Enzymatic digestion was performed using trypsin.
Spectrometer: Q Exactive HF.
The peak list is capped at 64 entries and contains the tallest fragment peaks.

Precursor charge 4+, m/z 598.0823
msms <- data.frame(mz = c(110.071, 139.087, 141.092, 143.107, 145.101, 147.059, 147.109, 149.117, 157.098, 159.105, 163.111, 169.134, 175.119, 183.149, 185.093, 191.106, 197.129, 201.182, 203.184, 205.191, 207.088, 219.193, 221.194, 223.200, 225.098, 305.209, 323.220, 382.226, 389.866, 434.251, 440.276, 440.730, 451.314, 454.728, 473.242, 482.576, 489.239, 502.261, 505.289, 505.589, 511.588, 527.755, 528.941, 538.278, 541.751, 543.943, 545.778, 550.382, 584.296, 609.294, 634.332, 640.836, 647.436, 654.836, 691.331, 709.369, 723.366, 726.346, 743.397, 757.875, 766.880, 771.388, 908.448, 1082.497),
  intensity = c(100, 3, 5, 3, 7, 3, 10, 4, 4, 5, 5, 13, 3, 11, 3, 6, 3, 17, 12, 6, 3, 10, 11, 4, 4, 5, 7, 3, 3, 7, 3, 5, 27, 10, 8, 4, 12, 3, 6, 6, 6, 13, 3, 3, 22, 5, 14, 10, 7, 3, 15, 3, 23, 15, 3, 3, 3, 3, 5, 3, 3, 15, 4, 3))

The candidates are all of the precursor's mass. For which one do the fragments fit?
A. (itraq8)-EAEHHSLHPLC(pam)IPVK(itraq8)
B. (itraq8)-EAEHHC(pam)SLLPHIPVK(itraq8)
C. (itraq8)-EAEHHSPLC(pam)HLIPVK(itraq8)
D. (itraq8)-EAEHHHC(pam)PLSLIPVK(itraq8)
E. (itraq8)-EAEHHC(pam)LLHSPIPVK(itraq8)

(itraq8)-EAEHHC(pam)LLHSPIPVK(itraq8) (E). Matched b and y ion counts: 10 for A, 12 for B, 10 for C, 10 for D and 17 for E.

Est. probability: 0.90
Annotation: y1 at 451.314 | y2 at 550.382 | y3 at 647.436 | b1 at 434.251 | b2 at 505.289 | b3 at 634.332 | b4 at 771.388 | b5 at 908.448 | b5²⁺ at 454.728 | b6 at 1082.497 | b6²⁺ at 541.751 | b8²⁺ at 654.836 | b9²⁺ at 723.366 | b9³⁺ at 482.576 | b10²⁺ at 766.880 | b10³⁺ at 511.588 | b11³⁺ at 543.943 | b10-H2O²⁺ at 757.875 | a4 at 743.397 | internal SP-CO at 157.098 | internal PV-CO at 169.134 | internal SP at 185.093 | internal PV at 197.129 | internal HS-H2O at 207.088 | internal HS at 225.098 | internal HC(pam)LL at 538.278 | imm(H) at 110.071 | tag ion at 305.209